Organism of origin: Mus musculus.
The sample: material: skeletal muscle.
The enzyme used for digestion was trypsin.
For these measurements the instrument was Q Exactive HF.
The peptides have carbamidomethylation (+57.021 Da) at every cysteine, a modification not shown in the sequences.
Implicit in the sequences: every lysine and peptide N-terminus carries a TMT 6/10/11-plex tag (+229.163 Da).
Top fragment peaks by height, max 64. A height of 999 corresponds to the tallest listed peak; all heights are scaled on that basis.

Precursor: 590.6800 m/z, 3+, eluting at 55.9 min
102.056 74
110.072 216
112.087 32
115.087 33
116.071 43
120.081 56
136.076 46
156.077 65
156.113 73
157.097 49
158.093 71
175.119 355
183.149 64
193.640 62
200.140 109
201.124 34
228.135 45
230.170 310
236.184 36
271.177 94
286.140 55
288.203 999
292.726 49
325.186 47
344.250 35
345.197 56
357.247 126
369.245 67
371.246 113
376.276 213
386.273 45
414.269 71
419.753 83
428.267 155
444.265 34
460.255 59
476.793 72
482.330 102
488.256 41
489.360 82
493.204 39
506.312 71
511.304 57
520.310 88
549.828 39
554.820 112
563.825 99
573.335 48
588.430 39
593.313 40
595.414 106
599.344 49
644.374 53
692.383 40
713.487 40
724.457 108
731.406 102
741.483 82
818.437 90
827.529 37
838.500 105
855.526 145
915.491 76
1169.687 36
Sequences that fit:
1. RLLENPSSALGDIR | very likely
Modifications: only the fixed ones
Calculated monoisotopic mass: 1768.9998 Da
Precursor mass error: +10.3 ppm
Bond coverage: 10 of 13
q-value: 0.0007
Source protein: Cartilage intermediate layer protein 2 (Cilp2, D3Z7H8)
Residues: 1122-1135
Specificity: one end was not made by the enzyme
Residues whose order the peaks leave open: L2-E4, G11-D12
Matched peaks: 102.056 -> immonium E, 112.087 -> immonium R-NH3, 158.093 -> y1-NH3, 175.119 -> y1, 193.640 -> b1++, 230.170 -> tag ion, 271.177 -> y2-NH3, 286.140 -> internal-LGD, 288.203 -> y2, 371.246 -> b4++, 386.273 -> b1, 419.753 -> b5-NH3++, 428.267 -> b5++, 460.255 -> y4, 476.793 -> b6++, 482.330 -> b2-NH3, 511.304 -> b7-H2O++, 520.310 -> b7++, 554.820 -> b8-H2O++, 563.825 -> b8++, 573.335 -> y5, 595.414 -> b3-NH3, 599.344 -> b9++, 644.374 -> y6, 713.487 -> a4, 724.457 -> b4-NH3, 731.406 -> y7, 741.483 -> b4, 818.437 -> y8, 827.529 -> a5, 838.500 -> b5-NH3, 855.526 -> b5, 915.491 -> y9